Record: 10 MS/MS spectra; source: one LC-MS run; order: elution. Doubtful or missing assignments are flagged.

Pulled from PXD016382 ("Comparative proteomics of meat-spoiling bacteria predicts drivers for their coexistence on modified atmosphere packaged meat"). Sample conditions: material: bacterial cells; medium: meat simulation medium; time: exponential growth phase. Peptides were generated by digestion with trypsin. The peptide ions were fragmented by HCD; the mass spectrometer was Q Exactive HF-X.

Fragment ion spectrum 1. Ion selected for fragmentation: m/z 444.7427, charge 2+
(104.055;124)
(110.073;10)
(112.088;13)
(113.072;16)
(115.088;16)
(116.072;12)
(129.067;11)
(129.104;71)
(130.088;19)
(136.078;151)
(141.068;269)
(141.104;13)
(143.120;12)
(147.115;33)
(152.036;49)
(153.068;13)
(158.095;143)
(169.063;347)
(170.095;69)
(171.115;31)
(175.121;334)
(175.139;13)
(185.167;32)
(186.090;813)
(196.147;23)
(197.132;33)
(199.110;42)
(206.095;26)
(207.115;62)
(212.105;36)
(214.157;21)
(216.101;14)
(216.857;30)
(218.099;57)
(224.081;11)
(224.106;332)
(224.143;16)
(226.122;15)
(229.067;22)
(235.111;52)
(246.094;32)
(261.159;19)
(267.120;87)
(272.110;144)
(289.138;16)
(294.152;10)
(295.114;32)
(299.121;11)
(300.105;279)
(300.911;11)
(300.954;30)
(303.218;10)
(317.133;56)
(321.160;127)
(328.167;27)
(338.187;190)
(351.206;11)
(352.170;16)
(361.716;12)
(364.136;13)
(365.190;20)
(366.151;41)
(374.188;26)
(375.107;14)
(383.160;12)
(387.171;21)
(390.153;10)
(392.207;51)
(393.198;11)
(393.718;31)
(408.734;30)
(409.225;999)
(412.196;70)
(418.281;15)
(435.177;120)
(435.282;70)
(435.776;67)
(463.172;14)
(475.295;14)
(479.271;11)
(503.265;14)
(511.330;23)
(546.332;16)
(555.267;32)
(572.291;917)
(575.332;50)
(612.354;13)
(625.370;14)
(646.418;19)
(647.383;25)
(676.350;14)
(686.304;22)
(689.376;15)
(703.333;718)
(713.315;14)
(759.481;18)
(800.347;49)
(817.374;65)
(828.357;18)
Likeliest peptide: TPNPLAM[Oxidation]K via the M+1 peak
Match confidence: 80%
Other possibilities: -
Measured neutral mass: 887.471 Da (M+1 peak)
Annotated peaks: 147.115 = y1, 294.152 = y2, 365.190 = y3, 575.332 = y5, 689.376 = y6, 393.718 = y7(2+), 199.110 = b2, 129.104 = y1-H2O, 130.088 = y1-NH3, 511.330 = y5-CH4SO, 361.716 = y7-CH4SO(2+), 171.115 = a2, 104.055 = imm M

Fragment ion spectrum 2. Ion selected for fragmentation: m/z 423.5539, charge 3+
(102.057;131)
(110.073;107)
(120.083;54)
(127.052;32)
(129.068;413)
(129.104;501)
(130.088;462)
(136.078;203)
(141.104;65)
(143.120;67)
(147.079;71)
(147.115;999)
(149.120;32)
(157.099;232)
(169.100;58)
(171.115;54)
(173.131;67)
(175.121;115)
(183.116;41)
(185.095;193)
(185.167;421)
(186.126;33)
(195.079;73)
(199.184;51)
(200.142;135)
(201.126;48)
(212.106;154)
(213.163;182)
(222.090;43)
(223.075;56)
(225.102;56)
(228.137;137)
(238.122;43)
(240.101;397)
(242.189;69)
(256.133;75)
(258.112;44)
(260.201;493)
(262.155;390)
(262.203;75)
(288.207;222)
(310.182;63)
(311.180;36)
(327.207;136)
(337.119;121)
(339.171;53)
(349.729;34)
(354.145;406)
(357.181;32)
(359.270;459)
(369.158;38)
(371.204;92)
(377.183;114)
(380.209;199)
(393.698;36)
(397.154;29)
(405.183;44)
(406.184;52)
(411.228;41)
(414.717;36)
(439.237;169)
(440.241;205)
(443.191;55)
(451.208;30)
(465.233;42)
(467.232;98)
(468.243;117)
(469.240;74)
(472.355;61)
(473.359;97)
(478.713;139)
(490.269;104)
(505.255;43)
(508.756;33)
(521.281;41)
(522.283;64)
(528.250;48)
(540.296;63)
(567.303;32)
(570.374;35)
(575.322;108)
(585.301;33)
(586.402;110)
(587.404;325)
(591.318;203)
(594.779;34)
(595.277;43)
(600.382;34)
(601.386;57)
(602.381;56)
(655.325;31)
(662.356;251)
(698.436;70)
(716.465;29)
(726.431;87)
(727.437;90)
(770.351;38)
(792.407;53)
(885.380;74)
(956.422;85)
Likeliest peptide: VLVADDDHDIR via the M+1 peak
Match confidence: 90%
Other possibilities: -
PTMs: none
Bond coverage: 8 of 10
Source protein: DNA-binding response regulator (BTBSAS_10264, A0A1D2K8N0)
Measured neutral mass: 1267.640 Da (M+1 peak)
Annotated peaks: 175.121 = y1, 288.207 = y2, 540.296 = y4, 655.325 = y5, 770.351 = y6, 885.380 = y7, 443.191 = y7(2+), 956.422 = y8, 478.713 = y8(2+), 528.250 = y9(2+), 213.163 = b2, 522.283 = y4-H2O, 185.167 = a2, 110.073 = imm H

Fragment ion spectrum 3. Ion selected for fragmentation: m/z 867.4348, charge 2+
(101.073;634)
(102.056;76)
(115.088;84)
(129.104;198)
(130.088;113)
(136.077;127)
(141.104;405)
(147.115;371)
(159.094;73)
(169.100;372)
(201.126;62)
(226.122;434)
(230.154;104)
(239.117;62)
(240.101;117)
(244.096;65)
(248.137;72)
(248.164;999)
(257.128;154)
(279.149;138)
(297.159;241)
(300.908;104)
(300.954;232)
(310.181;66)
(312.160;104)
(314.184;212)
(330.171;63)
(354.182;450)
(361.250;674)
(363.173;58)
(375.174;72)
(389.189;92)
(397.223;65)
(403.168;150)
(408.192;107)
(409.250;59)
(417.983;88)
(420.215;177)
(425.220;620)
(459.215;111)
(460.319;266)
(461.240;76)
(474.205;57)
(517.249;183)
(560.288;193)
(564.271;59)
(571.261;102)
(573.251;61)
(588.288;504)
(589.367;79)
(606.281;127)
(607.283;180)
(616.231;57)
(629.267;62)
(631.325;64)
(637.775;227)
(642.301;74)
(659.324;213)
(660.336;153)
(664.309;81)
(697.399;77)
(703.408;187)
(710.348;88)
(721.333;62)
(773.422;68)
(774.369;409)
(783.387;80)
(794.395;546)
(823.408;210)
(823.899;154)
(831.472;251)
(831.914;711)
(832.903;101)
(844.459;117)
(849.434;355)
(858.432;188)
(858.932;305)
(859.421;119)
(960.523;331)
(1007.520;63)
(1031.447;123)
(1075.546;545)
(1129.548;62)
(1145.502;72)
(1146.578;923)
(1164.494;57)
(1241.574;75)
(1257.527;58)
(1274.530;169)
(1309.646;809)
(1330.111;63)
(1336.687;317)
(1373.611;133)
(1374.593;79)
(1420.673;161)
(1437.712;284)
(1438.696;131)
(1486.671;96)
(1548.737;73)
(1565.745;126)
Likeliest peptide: APQQYADEQNEVITK
Match confidence: 99%
Other possibilities: -
PTMs: none
Mass error: +16.3 ppm
Bond coverage: 13 of 14
Source protein: DUF1129 domain-containing protein (BTBSAS_60091, A0A1D2JYV6)
Measured neutral mass: 1732.855 Da
Annotated peaks: 147.115 = y1, 248.164 = y2, 361.250 = y3, 460.319 = y4, 589.367 = y5, 703.408 = y6, 831.472 = y7, 1075.546 = y9, 1146.578 = y10, 1309.646 = y11, 1437.712 = y12, 783.387 = y13(2+), 831.914 = y14(2+), 169.100 = b2, 297.159 = b3, 425.220 = b4, 588.288 = b5, 659.324 = b6, 1145.502 = b10, 1373.611 = b12, 129.104 = y1-H2O, 130.088 = y1-NH3, 230.154 = y2-H2O, 1129.548 = y10-NH3, 1420.673 = y12-NH3, 710.348 = y12-H2O(2+), 1548.737 = y13-NH3, 823.408 = y14-NH3(2+), 279.149 = b3-H2O, 408.192 = b4-NH3, 571.261 = b5-NH3, 642.301 = b6-NH3, 1257.527 = b11-NH3, 141.104 = a2, 397.223 = a4, 560.288 = a5, 631.325 = a6, 858.432 = precursor-H2O(2+), 226.122 = internal PQ, 244.096 = internal NE, 257.128 = internal QQ, 354.182 = internal PQQ, 363.173 = internal QYA, 517.249 = internal PQQY, 101.073 = imm Q, 102.056 = imm E, 136.077 = imm Y, 858.932 = precursor-H2O(2+) 13C

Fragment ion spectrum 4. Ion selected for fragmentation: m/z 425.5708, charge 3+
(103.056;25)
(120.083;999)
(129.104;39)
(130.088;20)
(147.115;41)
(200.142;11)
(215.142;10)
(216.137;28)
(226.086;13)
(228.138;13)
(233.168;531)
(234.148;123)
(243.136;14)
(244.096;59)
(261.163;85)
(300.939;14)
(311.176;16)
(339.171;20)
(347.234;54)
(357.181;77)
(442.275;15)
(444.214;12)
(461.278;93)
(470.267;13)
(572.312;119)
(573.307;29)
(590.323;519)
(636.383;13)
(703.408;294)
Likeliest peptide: no confident match
Measured neutral mass: 1273.691 Da

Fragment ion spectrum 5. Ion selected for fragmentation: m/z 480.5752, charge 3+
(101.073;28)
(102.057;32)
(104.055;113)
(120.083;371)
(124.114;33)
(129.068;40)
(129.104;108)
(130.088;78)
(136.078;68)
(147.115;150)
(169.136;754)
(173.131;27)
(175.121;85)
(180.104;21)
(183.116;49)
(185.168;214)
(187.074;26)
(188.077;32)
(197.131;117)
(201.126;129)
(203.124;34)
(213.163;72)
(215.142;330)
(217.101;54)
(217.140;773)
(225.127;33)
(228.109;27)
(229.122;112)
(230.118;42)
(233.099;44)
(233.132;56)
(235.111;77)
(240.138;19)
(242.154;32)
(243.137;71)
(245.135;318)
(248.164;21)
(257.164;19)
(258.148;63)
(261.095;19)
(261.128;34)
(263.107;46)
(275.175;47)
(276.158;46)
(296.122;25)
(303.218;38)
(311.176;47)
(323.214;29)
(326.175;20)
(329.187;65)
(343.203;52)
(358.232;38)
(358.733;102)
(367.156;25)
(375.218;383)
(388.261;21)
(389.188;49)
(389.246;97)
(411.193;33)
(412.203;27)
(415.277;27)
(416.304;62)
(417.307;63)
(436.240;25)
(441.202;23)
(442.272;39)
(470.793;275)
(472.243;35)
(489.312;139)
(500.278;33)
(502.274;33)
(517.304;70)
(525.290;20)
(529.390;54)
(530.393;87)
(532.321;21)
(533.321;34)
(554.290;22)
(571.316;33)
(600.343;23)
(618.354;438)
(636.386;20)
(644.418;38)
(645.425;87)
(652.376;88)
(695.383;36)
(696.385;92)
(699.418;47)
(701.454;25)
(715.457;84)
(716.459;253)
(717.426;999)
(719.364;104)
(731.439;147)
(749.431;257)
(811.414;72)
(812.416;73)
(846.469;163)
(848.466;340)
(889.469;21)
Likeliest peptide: no reliable match
Measured neutral mass: 1438.704 Da

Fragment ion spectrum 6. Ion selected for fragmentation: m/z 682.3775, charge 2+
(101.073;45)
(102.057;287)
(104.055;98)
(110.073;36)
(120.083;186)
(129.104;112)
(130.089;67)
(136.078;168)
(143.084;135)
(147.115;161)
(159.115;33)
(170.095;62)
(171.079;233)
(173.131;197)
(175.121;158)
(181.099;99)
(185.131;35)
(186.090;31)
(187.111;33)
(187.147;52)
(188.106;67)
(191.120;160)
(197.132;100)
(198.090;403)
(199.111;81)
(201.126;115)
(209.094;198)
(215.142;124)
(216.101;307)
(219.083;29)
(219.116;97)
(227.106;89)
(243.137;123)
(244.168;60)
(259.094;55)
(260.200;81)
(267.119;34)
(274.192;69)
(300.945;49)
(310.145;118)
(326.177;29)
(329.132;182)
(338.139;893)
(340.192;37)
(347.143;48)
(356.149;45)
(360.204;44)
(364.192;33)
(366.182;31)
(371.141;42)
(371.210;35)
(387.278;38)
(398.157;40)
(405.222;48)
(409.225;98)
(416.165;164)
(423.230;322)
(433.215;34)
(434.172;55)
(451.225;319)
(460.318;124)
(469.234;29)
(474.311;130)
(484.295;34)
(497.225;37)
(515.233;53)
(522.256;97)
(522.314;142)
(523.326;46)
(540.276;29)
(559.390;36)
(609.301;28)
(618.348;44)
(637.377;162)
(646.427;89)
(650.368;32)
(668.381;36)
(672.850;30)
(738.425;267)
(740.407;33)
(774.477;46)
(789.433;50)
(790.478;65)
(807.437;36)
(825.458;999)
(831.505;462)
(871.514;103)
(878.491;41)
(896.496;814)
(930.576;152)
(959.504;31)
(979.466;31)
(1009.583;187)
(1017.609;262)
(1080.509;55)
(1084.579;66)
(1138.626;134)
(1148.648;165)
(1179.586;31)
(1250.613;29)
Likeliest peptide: [Carbamidomethyl]-GTMSVGQSVSLIK
Match confidence: 70%
Other possibilities: -
Measured neutral mass: 1362.740 Da
Annotated peaks: 147.115 = y1, 260.200 = y2, 460.318 = y4, 559.390 = y5, 646.427 = y6, 774.477 = y7, 831.505 = y8, 930.576 = y9, 1017.609 = y10, 1148.648 = y11, 216.101 = b2, 347.143 = b3, 434.172 = b4, 129.104 = y1-H2O, 130.089 = y1-NH3, 198.090 = b2-H2O, 329.132 = b3-H2O, 416.165 = b4-H2O, 515.233 = b5-H2O, 188.106 = a2, 101.073 = imm Q, 104.055 = imm M

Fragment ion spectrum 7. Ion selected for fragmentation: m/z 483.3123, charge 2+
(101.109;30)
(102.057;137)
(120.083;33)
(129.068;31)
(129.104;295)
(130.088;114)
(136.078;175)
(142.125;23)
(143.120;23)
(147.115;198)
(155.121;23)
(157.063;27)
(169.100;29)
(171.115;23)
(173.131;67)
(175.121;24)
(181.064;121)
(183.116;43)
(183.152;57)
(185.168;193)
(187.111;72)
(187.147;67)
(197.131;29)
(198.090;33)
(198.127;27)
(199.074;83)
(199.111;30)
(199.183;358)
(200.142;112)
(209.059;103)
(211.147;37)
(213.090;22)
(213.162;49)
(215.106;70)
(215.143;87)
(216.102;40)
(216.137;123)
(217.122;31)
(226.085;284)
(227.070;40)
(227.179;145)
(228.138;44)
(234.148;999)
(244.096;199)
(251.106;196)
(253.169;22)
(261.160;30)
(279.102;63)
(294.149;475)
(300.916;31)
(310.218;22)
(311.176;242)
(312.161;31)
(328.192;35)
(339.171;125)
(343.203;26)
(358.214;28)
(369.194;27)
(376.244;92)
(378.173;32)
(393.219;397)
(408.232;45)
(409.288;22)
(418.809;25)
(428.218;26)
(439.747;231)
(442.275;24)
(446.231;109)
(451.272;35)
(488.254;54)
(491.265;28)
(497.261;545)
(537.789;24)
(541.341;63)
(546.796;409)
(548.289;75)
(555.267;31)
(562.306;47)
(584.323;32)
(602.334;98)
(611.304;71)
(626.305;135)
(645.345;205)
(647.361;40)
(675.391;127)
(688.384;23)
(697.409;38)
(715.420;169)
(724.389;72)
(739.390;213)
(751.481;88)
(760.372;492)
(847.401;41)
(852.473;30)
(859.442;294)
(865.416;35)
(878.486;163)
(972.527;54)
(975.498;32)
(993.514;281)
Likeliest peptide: no confident match
Measured neutral mass: 964.610 Da

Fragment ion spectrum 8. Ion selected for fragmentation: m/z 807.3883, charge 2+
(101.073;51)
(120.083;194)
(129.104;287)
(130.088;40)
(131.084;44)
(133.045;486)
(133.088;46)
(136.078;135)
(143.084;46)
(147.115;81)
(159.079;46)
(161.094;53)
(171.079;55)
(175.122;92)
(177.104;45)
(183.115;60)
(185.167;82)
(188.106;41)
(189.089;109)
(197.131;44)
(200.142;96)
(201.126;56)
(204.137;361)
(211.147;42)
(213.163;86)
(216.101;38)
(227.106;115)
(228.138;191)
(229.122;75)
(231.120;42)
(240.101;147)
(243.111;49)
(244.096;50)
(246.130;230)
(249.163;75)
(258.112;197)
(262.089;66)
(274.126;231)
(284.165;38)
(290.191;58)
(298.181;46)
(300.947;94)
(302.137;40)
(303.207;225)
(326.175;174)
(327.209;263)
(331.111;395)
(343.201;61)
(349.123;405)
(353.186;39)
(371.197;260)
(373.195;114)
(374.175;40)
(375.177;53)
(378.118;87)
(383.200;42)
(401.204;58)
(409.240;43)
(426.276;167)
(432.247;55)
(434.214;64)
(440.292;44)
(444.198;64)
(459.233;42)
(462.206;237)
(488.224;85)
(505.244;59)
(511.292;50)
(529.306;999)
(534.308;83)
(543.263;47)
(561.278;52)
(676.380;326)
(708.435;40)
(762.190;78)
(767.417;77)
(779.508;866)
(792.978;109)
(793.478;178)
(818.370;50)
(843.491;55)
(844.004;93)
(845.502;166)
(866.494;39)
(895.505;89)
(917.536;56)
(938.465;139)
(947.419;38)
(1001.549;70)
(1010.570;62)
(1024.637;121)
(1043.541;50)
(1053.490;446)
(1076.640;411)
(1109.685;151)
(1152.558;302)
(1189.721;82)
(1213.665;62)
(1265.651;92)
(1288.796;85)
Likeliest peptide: STC[Carbamidomethyl]LVDMMFPEVGK
Match confidence: 99%
Other possibilities: -
PTMs: carbamidomethylation on C3
Mass error: +19.9 ppm
Bond coverage: 11 of 13
Source protein: Iron-sulfur oxidase component (lutA, A0A1D2K8Z4)
Measured neutral mass: 1612.762 Da
Annotated peaks: 147.115 = y1, 204.137 = y2, 303.207 = y3, 432.247 = y4, 529.306 = y5, 676.380 = y6, 938.465 = y8, 1053.490 = y9, 1152.558 = y10, 1265.651 = y11, 189.089 = b2, 349.123 = b3, 462.206 = b4, 561.278 = b5, 129.104 = y1-H2O, 130.088 = y1-NH3, 511.292 = y5-H2O, 171.079 = b2-H2O, 331.111 = b3-H2O, 444.198 = b4-H2O, 543.263 = b5-H2O, 161.094 = a2, 434.214 = a4, 326.175 = internal PEV, 373.195 = internal C[Carbamidomethyl]LV, 374.175 = internal FPE, 375.177 = internal TC[Carbamidomethyl]L, 378.118 = internal DMM, 383.200 = internal PEVG, 459.233 = internal LVDM, 488.224 = internal C[Carbamidomethyl]LVD, 120.083 = imm F, 133.045 = imm C(cam)

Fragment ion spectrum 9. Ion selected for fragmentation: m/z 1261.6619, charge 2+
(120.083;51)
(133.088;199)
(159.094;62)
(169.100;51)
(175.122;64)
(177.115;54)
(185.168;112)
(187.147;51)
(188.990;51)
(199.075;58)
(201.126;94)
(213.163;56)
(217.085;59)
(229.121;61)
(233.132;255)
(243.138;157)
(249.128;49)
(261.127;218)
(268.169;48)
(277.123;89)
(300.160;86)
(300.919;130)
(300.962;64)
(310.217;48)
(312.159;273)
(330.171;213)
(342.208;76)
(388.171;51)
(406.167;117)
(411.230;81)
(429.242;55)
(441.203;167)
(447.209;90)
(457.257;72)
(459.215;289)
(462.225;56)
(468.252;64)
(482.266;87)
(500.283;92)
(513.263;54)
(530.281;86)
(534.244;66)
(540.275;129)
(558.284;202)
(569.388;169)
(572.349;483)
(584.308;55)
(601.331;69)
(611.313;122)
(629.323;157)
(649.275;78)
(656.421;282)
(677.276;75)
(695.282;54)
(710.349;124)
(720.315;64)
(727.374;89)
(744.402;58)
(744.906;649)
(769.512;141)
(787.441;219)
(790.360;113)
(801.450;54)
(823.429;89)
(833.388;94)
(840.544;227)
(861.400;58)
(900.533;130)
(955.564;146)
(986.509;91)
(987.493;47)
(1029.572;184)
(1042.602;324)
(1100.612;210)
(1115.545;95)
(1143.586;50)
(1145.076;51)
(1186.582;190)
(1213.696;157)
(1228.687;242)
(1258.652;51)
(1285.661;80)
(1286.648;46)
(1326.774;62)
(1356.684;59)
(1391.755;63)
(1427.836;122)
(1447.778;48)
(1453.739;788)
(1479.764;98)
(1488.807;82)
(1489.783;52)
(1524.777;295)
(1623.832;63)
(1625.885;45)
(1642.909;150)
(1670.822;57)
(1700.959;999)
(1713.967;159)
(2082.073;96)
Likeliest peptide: FEEMGTIASQTLLAEISQPTQVK via the M+1 peak
Match confidence: 99%
Other possibilities: -
PTMs: none
Bond coverage: 12 of 22
Measured neutral mass: 2521.309 Da (M+1 peak)
Annotated peaks: 572.349 = y5, 787.441 = y7, 900.533 = y8, 1029.572 = y9, 1100.612 = y10, 1213.696 = y11, 1326.774 = y12, 1427.836 = y13, 1713.967 = y16, 277.123 = b2, 406.167 = b3, 695.282 = b6, 1625.885 = y15-NH3, 677.276 = b6-H2O, 790.360 = b7-H2O, 861.400 = b8-H2O, 249.128 = a2, 120.083 = imm F

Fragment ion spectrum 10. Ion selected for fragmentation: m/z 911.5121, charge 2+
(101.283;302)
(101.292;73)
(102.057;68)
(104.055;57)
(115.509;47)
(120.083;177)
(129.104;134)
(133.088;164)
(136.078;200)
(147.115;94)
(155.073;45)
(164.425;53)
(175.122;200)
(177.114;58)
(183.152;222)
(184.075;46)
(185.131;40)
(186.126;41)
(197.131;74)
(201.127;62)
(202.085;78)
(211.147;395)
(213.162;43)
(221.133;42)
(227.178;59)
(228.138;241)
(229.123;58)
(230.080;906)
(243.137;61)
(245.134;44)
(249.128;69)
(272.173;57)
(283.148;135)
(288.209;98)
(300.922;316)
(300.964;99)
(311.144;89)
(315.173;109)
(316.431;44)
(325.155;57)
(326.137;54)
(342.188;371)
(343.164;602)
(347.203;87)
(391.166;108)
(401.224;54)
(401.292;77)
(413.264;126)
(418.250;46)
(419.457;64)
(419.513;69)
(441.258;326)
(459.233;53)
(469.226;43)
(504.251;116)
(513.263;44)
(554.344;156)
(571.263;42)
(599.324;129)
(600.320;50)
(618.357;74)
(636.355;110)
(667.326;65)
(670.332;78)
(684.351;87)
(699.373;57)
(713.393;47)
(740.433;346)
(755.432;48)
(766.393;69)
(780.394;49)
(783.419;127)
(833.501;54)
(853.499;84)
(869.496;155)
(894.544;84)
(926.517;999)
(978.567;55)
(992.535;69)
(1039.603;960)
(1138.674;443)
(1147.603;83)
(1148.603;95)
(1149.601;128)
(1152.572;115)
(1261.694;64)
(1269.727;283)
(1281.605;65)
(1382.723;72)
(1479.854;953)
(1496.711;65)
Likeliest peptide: NDIPLMVLGNGSN[Ammonia-loss]LIIR
Match confidence: 35%
Other possibilities: NDIPLMVLGN[Ammonia-loss]GSNLIIR [35%]
Localization is not certain.
Measured neutral mass: 1821.010 Da
Annotated peaks, taking the likeliest candidate: 175.122 = y1, 288.209 = y2, 401.292 = y3, 869.496 = y8, 926.517 = y9, 1039.603 = y10, 1138.674 = y11, 1269.727 = y12, 1479.854 = y14, 740.433 = y14(2+), 230.080 = b2, 343.164 = b3, 684.351 = b6, 783.419 = b7, 325.155 = b3-H2O, 326.137 = b3-NH3, 667.326 = b6-NH3, 766.393 = b7-NH3, 202.085 = a2, 315.173 = a3, 183.152 = internal IP-CO, 201.127 = internal DI-CO, 211.147 = internal IP, 213.162 = internal VL, 227.178 = internal LI, 229.123 = internal DI, 245.134 = internal LM, 342.188 = internal PLM, 401.224 = internal MVLG, 441.258 = internal PLMV, 554.344 = internal PLMVL, 104.055 = imm M